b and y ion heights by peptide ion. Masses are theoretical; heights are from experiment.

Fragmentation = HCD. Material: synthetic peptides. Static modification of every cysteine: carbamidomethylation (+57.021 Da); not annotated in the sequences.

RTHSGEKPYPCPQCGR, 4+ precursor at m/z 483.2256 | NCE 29
175.119	33	y1
198.111	48	b3++
232.140	30	y2
241.627	28	b4++
258.156	12	b2
270.138	25	b5++
309.145	226	y5++
334.659	41	b6++
352.846	50	b9+++
385.196	201	b10+++
392.171	159	y3
395.215	84	b3
398.707	32	b7++
437.687	71	y7++
438.540	206	b11+++
447.233	53	b8++
470.891	15	b12+++
520.230	120	y4
528.765	272	b9++
539.268	13	b5
558.249	15	y14+++
577.291	30	b10++
617.282	999	y5
631.792	16	y10++
657.306	175	b11++
668.311	57	b6
724.824	14	y12++
768.340	33	y13++
769.862	13	b13++
777.313	67	y6
796.406	39	b7
874.366	68	y7
1134.482	17	y9

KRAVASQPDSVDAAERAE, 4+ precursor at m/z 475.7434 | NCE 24
148.060	104	y1
219.098	21	y2
252.624	18	y4++
288.143	138	y5++
323.661	114	y6++
347.521	95	b10+++
371.222	142	b7++
375.199	114	y3
380.544	26	b11+++
381.175	93	y7++
418.886	36	b12+++
430.709	31	y8++
466.244	35	b14+++
477.262	225	b9++
504.241	671	y4
520.778	843	b10++
561.292	182	b16+++
570.312	338	b11++
575.278	641	y5
627.826	999	b12++
646.315	299	y6
663.344	345	b13++
698.863	40	b14++
741.437	89	b7
761.342	415	y7

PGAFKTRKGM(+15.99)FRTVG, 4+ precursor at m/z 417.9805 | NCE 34
155.081	582	b2
175.108	97	y2
226.119	626	b3
373.187	101	b4
432.257	215	y4
432.912	198	y11+++
456.242	88	y8++
465.256	412	b12+++
481.934	366	y12+++
498.938	94	b13+++
505.614	132	y13+++
524.621	843	y14+++
579.325	458	y5
584.816	999	y10++
619.329	115	b11++
648.864	997	y11++
722.398	516	y12++

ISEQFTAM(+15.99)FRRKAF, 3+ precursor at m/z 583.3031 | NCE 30
166.086	20	y1
183.113	73	y3++
201.123	118	b2
521.784	47	y8++
572.308	144	y9++
645.842	330	y10++
709.872	256	y11++
774.393	518	y12++
777.378	38	b7
817.909	999	y13++

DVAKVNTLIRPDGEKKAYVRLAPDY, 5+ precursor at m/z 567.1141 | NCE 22
182.081	999	y1
215.103	175	b2
297.108	17	y2
394.161	70	y3
542.282	26	y14+++
546.305	27	b15+++
589.004	44	b16+++
612.683	36	b17+++
627.346	22	b6
664.362	221	y17+++
702.057	41	y18+++
754.907	32	b14++
806.776	37	y21+++

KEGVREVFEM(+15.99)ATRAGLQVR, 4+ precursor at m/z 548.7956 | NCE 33
175.119	389	y1
258.145	30	b2
274.187	25	y2
285.672	10	b5++
315.166	12	b3
350.193	17	b6++
400.248	31	y7++
402.246	33	y3
450.772	54	y8++
465.578	18	y12+++
473.261	41	b8++
486.291	108	y9++
537.783	44	b9++
559.809	87	y10++
572.352	46	y5
593.649	17	y15+++
611.300	30	b10++
645.679	560	y17+++
646.819	23	b11++
688.693	999	y18+++
697.864	84	y12++
699.378	24	b6
747.398	29	y13++
895.965	24	b16++

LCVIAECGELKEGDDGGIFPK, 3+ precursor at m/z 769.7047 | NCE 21
147.113	9	y1
244.166	75	y2
274.122	817	b2
373.190	513	b3
391.234	31	y3
486.274	148	b4
517.743	8	y10++
557.312	51	b5
581.791	44	y11++
618.361	37	y6
638.333	35	y12++
686.354	32	b6
701.839	37	b12++
702.854	20	y13++
730.350	11	b13++
731.365	45	y14++
733.388	34	y7
787.863	25	b14++
811.380	113	y15++
845.377	17	b15++
846.385	16	b7
848.415	10	y8
875.901	217	y16++
902.398	9	b17++
903.406	13	b8
905.436	46	y9
911.420	638	y17++
958.940	14	b18++
967.962	811	y18++
1017.496	999	y19++
1032.449	27	b9
1032.474	27	b19++
1034.479	41	y10
1097.511	92	y20++
1145.533	12	b10

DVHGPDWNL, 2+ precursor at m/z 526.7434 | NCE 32
132.102	284	y1
215.103	20	b2
246.145	124	y2
311.135	22	b6++
352.162	559	b3
404.175	72	b7++
409.183	285	b4
461.196	30	b8++
506.236	91	b5
621.263	999	b6
807.342	333	b7
838.384	14	y7
921.385	332	b8

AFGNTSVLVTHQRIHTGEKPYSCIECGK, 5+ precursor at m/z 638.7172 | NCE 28
147.113	264	y1
204.134	282	y2
219.113	759	b2
364.165	389	y3
493.208	270	y4
557.239	274	y9++
606.292	152	y5
621.286	295	y10++
688.331	440	y17+++
734.018	303	y18+++
764.842	264	y13++
766.322	139	y6
767.700	789	y19+++
800.723	420	y20+++
838.418	999	y21+++
853.354	275	y7
900.451	381	y23+++
934.134	219	y24+++
1113.470	563	y9

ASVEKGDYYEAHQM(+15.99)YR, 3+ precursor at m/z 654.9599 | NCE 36
159.076	490	b2
175.119	412	y1
258.145	289	b3
338.182	300	y2
344.169	172	b7++
375.671	520	y5++
387.187	196	b4
411.190	347	y6++
475.711	54	y7++
485.218	317	y3
557.243	198	y8++
607.272	174	b11++
613.276	992	y4
638.774	261	y9++
687.331	525	b7
696.288	69	y10++
724.799	659	y11++
750.335	710	y5
788.846	348	y12++
821.372	999	y6
850.394	374	b8
853.367	213	y13++
946.418	55	y15++
950.415	455	y7
1013.457	158	b9
1113.478	251	y8
1213.537	242	b11
1276.542	105	y9
1448.590	43	y11

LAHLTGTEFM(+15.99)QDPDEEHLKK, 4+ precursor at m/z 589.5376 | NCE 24
147.113	200	y1
185.128	191	b2
275.208	54	y2
322.187	87	b3
347.698	76	b7++
412.219	122	b8++
435.271	71	b4
462.550	251	y11+++
485.753	221	b9++
498.261	971	y8++
511.573	999	y12+++
555.775	451	y9++
559.271	177	b10++
593.341	74	b6
619.804	550	y10++
693.322	919	y11++
694.314	261	b18+++
766.856	688	y12++
823.431	572	b8
831.377	84	y13++
970.499	173	b9
995.516	192	y8

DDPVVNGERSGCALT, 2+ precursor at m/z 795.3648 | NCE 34
120.066	60	y1
231.061	101	b2
233.150	117	y2
328.114	999	b3
427.182	538	b4
526.251	182	b5
640.294	23	b6
679.294	17	b13++
680.338	72	y13++
764.372	109	y7
893.415	55	y8
950.436	306	y9
982.459	37	b9
1064.479	790	y10
1069.491	17	b10
1126.512	20	b11
1163.547	596	y11
1262.616	83	y12
1286.543	20	b12
1357.580	65	b13

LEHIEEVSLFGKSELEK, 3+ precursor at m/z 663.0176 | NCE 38
147.113	309	y1
243.134	255	b2
276.155	154	y2
376.185	15	b6++
380.193	999	b3
389.239	164	y3
395.719	60	y7++
469.253	126	y8++
493.277	235	b4
518.282	90	y4
525.795	12	y9++
569.311	37	y10++
599.311	13	b10++
605.314	407	y5
622.320	228	b5
733.409	110	y6
747.888	11	y13++
751.362	410	b6
790.430	618	y7
804.430	48	y14++
850.430	195	b7
937.481	553	y16++
937.499	553	y8
1050.583	115	y9
1137.615	93	y10
1236.683	17	y11
1254.636	11	b11
1494.769	12	y13

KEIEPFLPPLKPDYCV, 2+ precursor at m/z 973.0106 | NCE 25
258.145	28	b2
278.117	61	y2
371.229	81	b3
441.180	133	y3
500.271	363	b4
597.324	16	b5
653.260	379	y5
723.378	32	y12++
744.393	83	b6
752.924	145	b13++
781.355	93	y6
787.900	14	y13++
834.456	114	b14++
844.442	27	y14++
857.477	999	b7
894.439	16	y7
908.963	41	y15++
914.471	199	b15++
954.529	85	b8
991.492	94	y8
1088.544	988	y9
1164.666	66	b10
1201.629	50	y10
1292.761	156	b11
1348.697	14	y11
1445.750	122	y12
1504.841	15	b13